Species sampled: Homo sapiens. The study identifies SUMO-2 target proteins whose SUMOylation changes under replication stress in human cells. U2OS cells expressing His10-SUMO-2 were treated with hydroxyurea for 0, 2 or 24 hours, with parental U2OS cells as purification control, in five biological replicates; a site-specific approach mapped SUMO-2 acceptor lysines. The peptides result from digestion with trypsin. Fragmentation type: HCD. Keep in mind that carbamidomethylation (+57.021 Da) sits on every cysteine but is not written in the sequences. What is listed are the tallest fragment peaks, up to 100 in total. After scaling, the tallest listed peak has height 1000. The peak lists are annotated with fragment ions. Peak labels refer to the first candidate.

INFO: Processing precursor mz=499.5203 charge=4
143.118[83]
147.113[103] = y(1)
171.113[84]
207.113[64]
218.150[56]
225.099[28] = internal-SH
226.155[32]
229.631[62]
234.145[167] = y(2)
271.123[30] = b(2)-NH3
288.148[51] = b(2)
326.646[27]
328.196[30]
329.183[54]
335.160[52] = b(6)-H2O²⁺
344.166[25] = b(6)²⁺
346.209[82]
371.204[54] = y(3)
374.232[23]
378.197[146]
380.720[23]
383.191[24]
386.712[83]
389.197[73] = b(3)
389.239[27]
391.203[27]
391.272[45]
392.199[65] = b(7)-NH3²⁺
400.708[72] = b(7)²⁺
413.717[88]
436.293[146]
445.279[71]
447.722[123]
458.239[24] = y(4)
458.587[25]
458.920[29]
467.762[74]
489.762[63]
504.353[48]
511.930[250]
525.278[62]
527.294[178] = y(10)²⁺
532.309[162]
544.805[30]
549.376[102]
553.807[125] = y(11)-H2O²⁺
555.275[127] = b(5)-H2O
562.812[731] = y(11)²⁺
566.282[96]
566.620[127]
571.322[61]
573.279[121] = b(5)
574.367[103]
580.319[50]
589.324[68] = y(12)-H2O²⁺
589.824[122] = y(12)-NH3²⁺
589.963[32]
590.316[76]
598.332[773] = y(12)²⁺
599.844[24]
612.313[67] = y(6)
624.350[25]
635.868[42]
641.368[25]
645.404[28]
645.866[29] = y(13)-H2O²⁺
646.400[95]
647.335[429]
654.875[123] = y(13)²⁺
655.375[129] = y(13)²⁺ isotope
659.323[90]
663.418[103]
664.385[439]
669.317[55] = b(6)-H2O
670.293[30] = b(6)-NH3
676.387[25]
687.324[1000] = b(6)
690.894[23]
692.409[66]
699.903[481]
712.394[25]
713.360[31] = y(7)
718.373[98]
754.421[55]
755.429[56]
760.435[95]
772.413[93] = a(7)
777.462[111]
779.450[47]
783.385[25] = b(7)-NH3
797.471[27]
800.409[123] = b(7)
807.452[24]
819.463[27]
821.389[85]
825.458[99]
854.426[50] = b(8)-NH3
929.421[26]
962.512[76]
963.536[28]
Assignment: MRTPSNLAAARLTGPSHSK, high
Chemical formula: C83H143N29O26S; Precursor mass error: +2.1 ppm; Matched intensity: 46%; From protein: Protein polybromo-1 (PBRM1, Q86U86); Location: 299-317; Species: Homo sapiens; Measured neutral mass: 1994.052 Da; Residues whose order the peaks leave open: M1-R2, P4-S5, A10-L12, G14-P15